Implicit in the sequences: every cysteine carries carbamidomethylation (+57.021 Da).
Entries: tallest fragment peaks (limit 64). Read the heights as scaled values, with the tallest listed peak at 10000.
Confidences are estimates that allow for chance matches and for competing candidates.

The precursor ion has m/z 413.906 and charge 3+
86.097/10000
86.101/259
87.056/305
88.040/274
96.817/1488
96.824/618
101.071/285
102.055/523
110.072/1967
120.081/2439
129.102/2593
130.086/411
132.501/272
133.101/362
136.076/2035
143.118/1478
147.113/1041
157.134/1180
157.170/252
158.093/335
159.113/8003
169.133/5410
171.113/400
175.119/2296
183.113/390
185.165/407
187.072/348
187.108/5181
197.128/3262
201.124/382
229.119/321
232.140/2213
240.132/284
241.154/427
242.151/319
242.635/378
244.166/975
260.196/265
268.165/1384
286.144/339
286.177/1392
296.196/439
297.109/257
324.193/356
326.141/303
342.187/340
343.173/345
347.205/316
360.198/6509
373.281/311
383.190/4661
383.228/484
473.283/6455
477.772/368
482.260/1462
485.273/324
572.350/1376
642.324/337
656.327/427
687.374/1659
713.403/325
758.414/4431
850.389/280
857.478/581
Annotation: y1 (175.119); y2 (232.140); y3 (360.198); y4 (473.283); y5 (572.350); y6 (687.374); y7 (758.414); y8 (857.478); y9++ (477.772); b2 (187.108); b3 (286.177); b4 (383.228); y1-NH3 (158.093); y3-H2O (342.187); y3-NH3 (343.173); b3-H2O (268.165); a2 (159.113); internal VA-CO (143.118); internal VP-CO (169.133); internal VA (171.113); internal AD (187.072); internal VP (197.128); internal LQ (242.151); internal VVP (296.196); internal PVAD (383.190); internal PVADV (482.260); imm. L/I (86.097); imm. D (88.040); imm. Q (101.071)
Assignment: SVVPVADVLQGR, 99%
Formula: C54H94N16O17 | Calculated mass: 1238.6983 Da | Protein match: Asparagine--tRNA ligase (asnS, P58694) | Protein's organism: Escherichia coli

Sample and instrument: Origin (species): Escherichia coli. Sample details: strain: K-12; material: cell pellet; medium: M9 minimal medium with glucose. The peptides come from proteins digested with trypsin. The measurements used Q Exactive Plus as the mass spectrometer and HCD for fragmentation.